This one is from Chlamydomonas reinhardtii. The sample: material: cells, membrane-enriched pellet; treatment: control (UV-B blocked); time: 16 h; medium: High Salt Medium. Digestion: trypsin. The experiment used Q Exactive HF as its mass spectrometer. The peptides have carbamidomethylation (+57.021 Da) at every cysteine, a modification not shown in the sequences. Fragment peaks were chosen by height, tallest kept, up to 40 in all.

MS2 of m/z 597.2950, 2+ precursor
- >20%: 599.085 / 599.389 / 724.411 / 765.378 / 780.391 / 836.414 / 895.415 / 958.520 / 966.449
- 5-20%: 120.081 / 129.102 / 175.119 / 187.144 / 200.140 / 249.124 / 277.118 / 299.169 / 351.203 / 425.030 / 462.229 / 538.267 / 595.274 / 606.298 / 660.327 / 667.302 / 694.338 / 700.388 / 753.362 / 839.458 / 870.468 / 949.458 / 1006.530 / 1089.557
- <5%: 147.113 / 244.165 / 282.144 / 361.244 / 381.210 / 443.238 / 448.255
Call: NLADLEFESR (secure)
Molecular formula: C51H80N14O19
Precursor error: +2.5 ppm
Explained intensity: 25%
Cleavages seen: 6 of 9
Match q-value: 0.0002
Ion assignments: 120.081: imm F | 175.119: y1 | 200.140: a2 | 282.144: b3-NH3 | 299.169: b3 | 538.267: y4 | 667.302: y5 | 780.391: y6 | 895.415: y7 | 966.449: y8